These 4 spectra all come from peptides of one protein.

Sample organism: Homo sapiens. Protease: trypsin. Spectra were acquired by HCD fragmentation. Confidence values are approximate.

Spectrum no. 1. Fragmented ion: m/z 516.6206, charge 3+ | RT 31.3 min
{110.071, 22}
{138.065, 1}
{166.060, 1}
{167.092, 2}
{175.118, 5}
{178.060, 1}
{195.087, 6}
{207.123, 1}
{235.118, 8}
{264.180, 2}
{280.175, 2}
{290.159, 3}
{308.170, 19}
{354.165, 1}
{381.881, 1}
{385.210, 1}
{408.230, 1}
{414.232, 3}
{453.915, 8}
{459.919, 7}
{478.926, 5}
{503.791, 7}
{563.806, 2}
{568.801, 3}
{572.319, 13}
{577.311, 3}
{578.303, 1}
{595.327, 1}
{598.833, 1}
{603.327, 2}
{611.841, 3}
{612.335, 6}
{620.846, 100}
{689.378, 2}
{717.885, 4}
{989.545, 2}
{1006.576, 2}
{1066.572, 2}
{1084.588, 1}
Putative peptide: IGHPHGLQITYRR (prob. 0.99)
Ion assignments:
{110.071, 22} <H immonium>
{138.065, 1} <n/a>
{166.060, 1} <n/a>
{167.092, 2} <int. GH-28>
{175.118, 5} <y1>
{178.060, 1} <n/a>
{195.087, 6} <int. GH>
{207.123, 1} <int. HP-28>
{235.118, 8} <int. HP>
{264.180, 2} <n/a>
{280.175, 2} <a3>
{290.159, 3} <b3-18>
{308.170, 19} <b3>
{354.165, 1} <n/a>
{381.881, 1} <n/a>
{385.210, 1} <n/a>
{408.230, 1} <n/a>
{414.232, 3} <y10^3>
{453.915, 8} <n/a>
{459.919, 7} <y11^3>
{478.926, 5} <y12^3>
{503.791, 7} <y8^2>
{563.806, 2} <y9-17^2>
{568.801, 3} <n/a>
{572.319, 13} <y9^2>
{577.311, 3} <n/a>
{578.303, 1} <y4-17>
{595.327, 1} <y4>
{598.833, 1} <n/a>
{603.327, 2} <n/a>
{611.841, 3} <y10-18^2>
{612.335, 6} <y10-17^2>
{620.846, 100} <y10^2>
{689.378, 2} <y11^2>
{717.885, 4} <y12^2>
{989.545, 2} <y8-17>
{1006.576, 2} <y8>
{1066.572, 2} <n/a>
{1084.588, 1} <n/a>

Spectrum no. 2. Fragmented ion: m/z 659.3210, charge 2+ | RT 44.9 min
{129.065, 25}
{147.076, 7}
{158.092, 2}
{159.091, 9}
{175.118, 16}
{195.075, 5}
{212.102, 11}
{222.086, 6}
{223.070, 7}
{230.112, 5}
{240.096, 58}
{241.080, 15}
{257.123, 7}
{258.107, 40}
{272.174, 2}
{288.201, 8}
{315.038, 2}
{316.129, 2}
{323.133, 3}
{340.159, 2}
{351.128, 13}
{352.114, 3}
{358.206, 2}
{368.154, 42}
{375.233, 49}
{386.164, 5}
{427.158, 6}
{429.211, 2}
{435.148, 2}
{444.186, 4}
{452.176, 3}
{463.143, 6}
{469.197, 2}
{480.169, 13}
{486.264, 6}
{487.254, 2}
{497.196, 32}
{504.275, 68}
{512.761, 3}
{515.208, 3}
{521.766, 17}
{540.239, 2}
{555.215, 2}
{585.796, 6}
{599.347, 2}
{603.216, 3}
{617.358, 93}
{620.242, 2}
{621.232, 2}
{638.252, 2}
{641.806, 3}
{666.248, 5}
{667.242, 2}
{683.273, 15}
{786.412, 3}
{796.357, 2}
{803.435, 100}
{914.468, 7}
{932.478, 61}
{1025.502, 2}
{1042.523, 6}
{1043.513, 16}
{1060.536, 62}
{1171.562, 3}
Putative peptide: EQQEWLESLR (prob. 0.99)
Ion assignments:
{129.065, 25} <n/a>
{147.076, 7} <n/a>
{158.092, 2} <y1-17>
{159.091, 9} <W immonium>
{175.118, 16} <y1>
{195.075, 5} <n/a>
{212.102, 11} <n/a>
{222.086, 6} <n/a>
{223.070, 7} <n/a>
{230.112, 5} <a2>
{240.096, 58} <b2-18>
{241.080, 15} <b2-17>
{257.123, 7} <int. QQ>
{258.107, 40} <b2>
{272.174, 2} <n/a>
{288.201, 8} <y2>
{315.038, 2} <n/a>
{316.129, 2} <int. EW>
{323.133, 3} <n/a>
{340.159, 2} <n/a>
{351.128, 13} <n/a>
{352.114, 3} <n/a>
{358.206, 2} <y3-17>
{368.154, 42} <b3-18>
{375.233, 49} <y3>
{386.164, 5} <b3>
{427.158, 6} <n/a>
{429.211, 2} <int. EWL>
{435.148, 2} <n/a>
{444.186, 4} <int. QEW>
{452.176, 3} <n/a>
{463.143, 6} <n/a>
{469.197, 2} <n/a>
{480.169, 13} <n/a>
{486.264, 6} <y4-18>
{487.254, 2} <n/a>
{497.196, 32} <b4-18>
{504.275, 68} <y4>
{512.761, 3} <n/a>
{515.208, 3} <b4>
{521.766, 17} <y8-18^2>
{540.239, 2} <n/a>
{555.215, 2} <n/a>
{585.796, 6} <y9-18^2>
{599.347, 2} <y5-18>
{603.216, 3} <n/a>
{617.358, 93} <y5>
{620.242, 2} <n/a>
{621.232, 2} <n/a>
{638.252, 2} <n/a>
{641.806, 3} <n/a>
{666.248, 5} <n/a>
{667.242, 2} <n/a>
{683.273, 15} <b5-18>
{786.412, 3} <y6-17>
{796.357, 2} <b6-18>
{803.435, 100} <y6>
{914.468, 7} <y7-18>
{932.478, 61} <y7>
{1025.502, 2} <n/a>
{1042.523, 6} <y8-18>
{1043.513, 16} <y8-17>
{1060.536, 62} <y8>
{1171.562, 3} <y9-17>

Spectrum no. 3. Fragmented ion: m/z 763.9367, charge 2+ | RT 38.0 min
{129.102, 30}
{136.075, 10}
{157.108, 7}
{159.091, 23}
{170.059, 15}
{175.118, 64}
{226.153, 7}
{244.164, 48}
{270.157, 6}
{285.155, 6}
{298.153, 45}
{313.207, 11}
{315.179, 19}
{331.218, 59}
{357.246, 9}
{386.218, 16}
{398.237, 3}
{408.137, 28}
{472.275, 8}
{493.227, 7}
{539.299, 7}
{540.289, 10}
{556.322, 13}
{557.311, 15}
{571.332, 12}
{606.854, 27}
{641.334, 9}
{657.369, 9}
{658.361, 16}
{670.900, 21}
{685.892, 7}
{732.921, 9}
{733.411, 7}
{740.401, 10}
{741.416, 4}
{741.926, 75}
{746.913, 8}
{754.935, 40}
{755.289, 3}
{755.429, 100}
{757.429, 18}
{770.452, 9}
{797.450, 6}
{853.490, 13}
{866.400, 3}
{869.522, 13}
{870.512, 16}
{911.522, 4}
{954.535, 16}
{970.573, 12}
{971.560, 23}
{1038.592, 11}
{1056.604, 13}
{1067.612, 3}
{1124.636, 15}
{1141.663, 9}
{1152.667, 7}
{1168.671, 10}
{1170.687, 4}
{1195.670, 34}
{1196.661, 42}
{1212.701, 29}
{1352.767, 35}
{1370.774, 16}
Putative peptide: WKAGLTIVTPERR (prob. 0.99)
Ion assignments:
{129.102, 30} <n/a>
{136.075, 10} <n/a>
{157.108, 7} <y1-18>
{159.091, 23} <W immonium>
{170.059, 15} <n/a>
{175.118, 64} <y1>
{226.153, 7} <n/a>
{244.164, 48} <n/a>
{270.157, 6} <n/a>
{285.155, 6} <n/a>
{298.153, 45} <b2-17>
{313.207, 11} <y2-18>
{315.179, 19} <b2>
{331.218, 59} <y2>
{357.246, 9} <n/a>
{386.218, 16} <b3>
{398.237, 3} <n/a>
{408.137, 28} <n/a>
{472.275, 8} <n/a>
{493.227, 7} <n/a>
{539.299, 7} <b5-17>
{540.289, 10} <y4-17>
{556.322, 13} <b5>
{557.311, 15} <y4>
{571.332, 12} <y10^2>
{606.854, 27} <y11^2>
{641.334, 9} <y5-17>
{657.369, 9} <b6>
{658.361, 16} <y5>
{670.900, 21} <y12^2>
{685.892, 7} <n/a>
{732.921, 9} <n/a>
{733.411, 7} <n/a>
{740.401, 10} <y6-17>
{741.416, 4} <n/a>
{741.926, 75} <n/a>
{746.913, 8} <n/a>
{754.935, 40} <parent-18^2>
{755.289, 3} <n/a>
{755.429, 100} <parent-17^2>
{757.429, 18} <y6>
{770.452, 9} <b7>
{797.450, 6} <n/a>
{853.490, 13} <y7-17>
{866.400, 3} <n/a>
{869.522, 13} <b8>
{870.512, 16} <y7>
{911.522, 4} <n/a>
{954.535, 16} <y8-17>
{970.573, 12} <b9>
{971.560, 23} <y8>
{1038.592, 11} <n/a>
{1056.604, 13} <n/a>
{1067.612, 3} <b10>
{1124.636, 15} <y10-17>
{1141.663, 9} <y10>
{1152.667, 7} <n/a>
{1168.671, 10} <a11>
{1170.687, 4} <n/a>
{1195.670, 34} <y11-17>
{1196.661, 42} <b11>
{1212.701, 29} <y11>
{1352.767, 35} <b12>
{1370.774, 16} <n/a>

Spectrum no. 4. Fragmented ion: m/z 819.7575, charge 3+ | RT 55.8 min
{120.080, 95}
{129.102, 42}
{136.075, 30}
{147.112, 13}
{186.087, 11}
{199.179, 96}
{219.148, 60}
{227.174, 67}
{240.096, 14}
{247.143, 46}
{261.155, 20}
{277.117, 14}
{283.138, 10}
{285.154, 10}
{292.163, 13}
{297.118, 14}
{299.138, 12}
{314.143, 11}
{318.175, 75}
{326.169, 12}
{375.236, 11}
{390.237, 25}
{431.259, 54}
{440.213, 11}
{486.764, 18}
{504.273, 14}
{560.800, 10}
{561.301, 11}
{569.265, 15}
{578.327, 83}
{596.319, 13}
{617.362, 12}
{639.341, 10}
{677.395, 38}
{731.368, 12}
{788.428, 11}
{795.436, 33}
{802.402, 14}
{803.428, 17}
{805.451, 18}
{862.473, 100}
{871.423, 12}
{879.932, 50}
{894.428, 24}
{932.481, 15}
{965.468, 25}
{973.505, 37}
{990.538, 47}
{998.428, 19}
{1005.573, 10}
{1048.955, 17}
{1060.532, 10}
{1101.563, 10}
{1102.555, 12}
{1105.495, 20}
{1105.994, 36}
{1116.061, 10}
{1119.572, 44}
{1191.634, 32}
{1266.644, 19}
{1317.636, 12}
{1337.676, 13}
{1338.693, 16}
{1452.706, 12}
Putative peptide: LLYYKNPLDAFEQGQVFLGNK (prob. 0.99)
Ion assignments:
{120.080, 95} <F immonium>
{129.102, 42} <y1-18>
{136.075, 30} <Y immonium>
{147.112, 13} <y1>
{186.087, 11} <int. QG>
{199.179, 96} <a2>
{219.148, 60} <int. VF-28>
{227.174, 67} <b2>
{240.096, 14} <n/a>
{247.143, 46} <int. VF>
{261.155, 20} <y2>
{277.117, 14} <int. FE>
{283.138, 10} <n/a>
{285.154, 10} <int. GQV>
{292.163, 13} <int. YK>
{297.118, 14} <n/a>
{299.138, 12} <n/a>
{314.143, 11} <int. QGQ>
{318.175, 75} <y3>
{326.169, 12} <int. PLD>
{375.236, 11} <n/a>
{390.237, 25} <b3>
{431.259, 54} <y4>
{440.213, 11} <int. LYY>
{486.764, 18} <n/a>
{504.273, 14} <n/a>
{560.800, 10} <b9^2>
{561.301, 11} <y5-17>
{569.265, 15} <int. YYKN>
{578.327, 83} <y5>
{596.319, 13} <b10^2>
{617.362, 12} <n/a>
{639.341, 10} <n/a>
{677.395, 38} <y6>
{731.368, 12} <n/a>
{788.428, 11} <y7-17>
{795.436, 33} <b6>
{802.402, 14} <n/a>
{803.428, 17} <n/a>
{805.451, 18} <y7>
{862.473, 100} <y8>
{871.423, 12} <n/a>
{879.932, 50} <y16-18^2>
{894.428, 24} <n/a>
{932.481, 15} <n/a>
{965.468, 25} <n/a>
{973.505, 37} <y9-17>
{990.538, 47} <y9>
{998.428, 19} <n/a>
{1005.573, 10} <b8>
{1048.955, 17} <n/a>
{1060.532, 10} <n/a>
{1101.563, 10} <y10-18>
{1102.555, 12} <y10-17>
{1105.495, 20} <n/a>
{1105.994, 36} <n/a>
{1116.061, 10} <y19^2>
{1119.572, 44} <y10>
{1191.634, 32} <b10>
{1266.644, 19} <y11>
{1317.636, 12} <n/a>
{1337.676, 13} <y12>
{1338.693, 16} <b11>
{1452.706, 12} <y13>

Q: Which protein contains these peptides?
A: Arf-GAP with dual PH domain-containing protein 2 (ADAP2, Q9NPF8).

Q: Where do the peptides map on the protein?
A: IGHPHGLQITYRR (192-204), LLYYKNPLDAFEQGQVFLGNK (287-307), WKAGLTIVTPERR (326-338), EQQEWLESLR (348-357).

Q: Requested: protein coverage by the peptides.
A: covered=57; length=381 residues; coverage=15%